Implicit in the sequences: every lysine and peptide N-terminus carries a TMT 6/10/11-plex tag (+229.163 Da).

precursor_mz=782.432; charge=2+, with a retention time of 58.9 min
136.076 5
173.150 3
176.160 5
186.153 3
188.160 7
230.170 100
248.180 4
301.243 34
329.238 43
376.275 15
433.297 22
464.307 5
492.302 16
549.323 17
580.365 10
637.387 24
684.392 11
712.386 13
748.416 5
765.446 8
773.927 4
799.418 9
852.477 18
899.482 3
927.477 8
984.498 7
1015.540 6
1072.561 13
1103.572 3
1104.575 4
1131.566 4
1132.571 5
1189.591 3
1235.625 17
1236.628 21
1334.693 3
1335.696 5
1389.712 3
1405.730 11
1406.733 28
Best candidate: VYGYSQGFGK
Confidence: 0.99
Runners-up: none
Mods: only the fixed ones
Chemical formula: C68[13C]8H112N14[15N]2O19
Explained intensity: 85%
Bond coverage: 9 of 9
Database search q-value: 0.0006
Measured neutral mass: 1562.849 Da
Stretches of unproven order: none
Peaks accounted for: whole tag at 230.17, b1+ at 329.24, a1+ at 301.24, y4+ at 637.39, y2+ at 433.30, y9+ 13C at 1236.63, y6+ at 852.48, y9+ at 1235.63, b3+ at 549.32, b2+ at 492.30, y1+ at 376.28, b4+ at 712.39, y8+ at 1072.56, a4+ at 684.39, y3+ at 580.37, b5+ at 799.42, y5+ at 765.45, b6+ at 927.48, b7+ at 984.50, y7+ at 1015.54, a2+ at 464.31, b8+ 13C at 1132.57, imm(Y) at 136.08, y5-NH3+ at 748.42, a8+ 13C at 1104.58, b8+ at 1131.57, a8+ at 1103.57, a6+ at 899.48

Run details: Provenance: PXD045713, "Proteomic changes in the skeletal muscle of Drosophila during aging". Derived from Drosophila melanogaster. The sample: run type: fraction series; strain: w1118; material: thorax (skeletal muscle), male; mixed conditions: age 1 week and 8 weeks; fraction: 7. The sample was digested using trypsin. The measurements used Orbitrap Fusion as the mass spectrometer and HCD for fragmentation.